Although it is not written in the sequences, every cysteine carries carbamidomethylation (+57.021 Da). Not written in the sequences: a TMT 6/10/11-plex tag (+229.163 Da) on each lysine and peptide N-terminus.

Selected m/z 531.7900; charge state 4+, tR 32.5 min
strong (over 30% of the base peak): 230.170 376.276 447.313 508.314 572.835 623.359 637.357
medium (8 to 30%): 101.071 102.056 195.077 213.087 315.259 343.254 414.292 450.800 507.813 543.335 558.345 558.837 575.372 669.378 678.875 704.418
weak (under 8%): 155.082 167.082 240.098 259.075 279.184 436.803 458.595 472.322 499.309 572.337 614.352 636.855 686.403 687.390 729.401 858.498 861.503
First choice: LAEKDEEM[+15.9949]EQAK, 90%
PTMs: oxidation on M8; Elemental formula: C82[13C]12H157N18[15N]3O31S; Theoretical neutral mass: 2123.1389 Da; Error: -3.8 ppm; Neutral mass: 2123.131 Da
Identified fragments: 101.071 imm Q; 102.056 imm E; 230.170 tag ion; 315.259 a1; 343.254 b1; 376.276 y1; 414.292 b2; 447.313 y2; 450.800 b4^2; 499.309 b5-H2O^2; 508.314 b5^2; 543.335 b3; 558.345 y3-NH3; 572.835 b6^2; 575.372 y3; 637.357 b7^2; 686.403 y4-H2O; 687.390 y4-NH3; 704.418 y4

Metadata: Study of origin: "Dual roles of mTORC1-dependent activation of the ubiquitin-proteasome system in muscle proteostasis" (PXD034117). Taxon: Mus musculus. Sample conditions: material: skeletal muscle. Proteolysis was carried out with trypsin. Spectrometer: Q Exactive HF.